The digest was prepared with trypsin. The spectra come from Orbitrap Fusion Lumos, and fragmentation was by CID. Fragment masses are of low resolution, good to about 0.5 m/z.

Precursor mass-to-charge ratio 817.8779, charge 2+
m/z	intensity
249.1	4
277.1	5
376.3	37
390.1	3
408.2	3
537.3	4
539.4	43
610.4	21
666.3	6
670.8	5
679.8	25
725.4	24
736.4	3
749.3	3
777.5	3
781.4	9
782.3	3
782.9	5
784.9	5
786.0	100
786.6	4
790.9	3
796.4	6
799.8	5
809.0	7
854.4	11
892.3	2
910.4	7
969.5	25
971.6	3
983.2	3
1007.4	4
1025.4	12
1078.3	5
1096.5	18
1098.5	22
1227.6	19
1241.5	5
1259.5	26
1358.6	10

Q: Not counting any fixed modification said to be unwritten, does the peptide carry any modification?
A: Yes, report a TMT 6/10/11-plex tag on K11.

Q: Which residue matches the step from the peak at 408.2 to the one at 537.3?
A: The interval measures 129.1 and matches glutamate (E), residue mass 129.0.

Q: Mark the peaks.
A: 376.3: y1 +K(+229.16), 539.4: y2 +Y, 610.4: y3 +A, 725.4: y4 +D, 854.4: y5 +E, 969.5: y6 +D, 1098.5: y7 +E, 1227.6: y8 +E, 1358.6: y9 +M, 679.8: y9^2+, 736.4: y10^2+ +L, 277.1: b2 +YL, 408.2: b3 +M, 537.3: b4 +E, 666.3: b5 +E, 781.4: b6 +D, 910.4: b7 +E, 1025.4: b8 +D, 1096.5: b9 +A, 1259.5: b10 +Y, 670.8: y9-H2O^2+, 390.1: b3-H2O, 892.3: b7-H2O, 1007.4: b8-H2O, 1078.3: b9-H2O, 1241.5: b10-H2O, 249.1: a2, 809.0: precursor-H2O^2+, 782.3: b6 13C

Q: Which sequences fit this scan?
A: YLMEEDEDAYK(+229.16)
Certainty: high

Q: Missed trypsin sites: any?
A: Zero missed sites.

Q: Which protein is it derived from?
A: Large ribosomal subunit protein uL18 (RPL5, P46777), residues 210 to 220.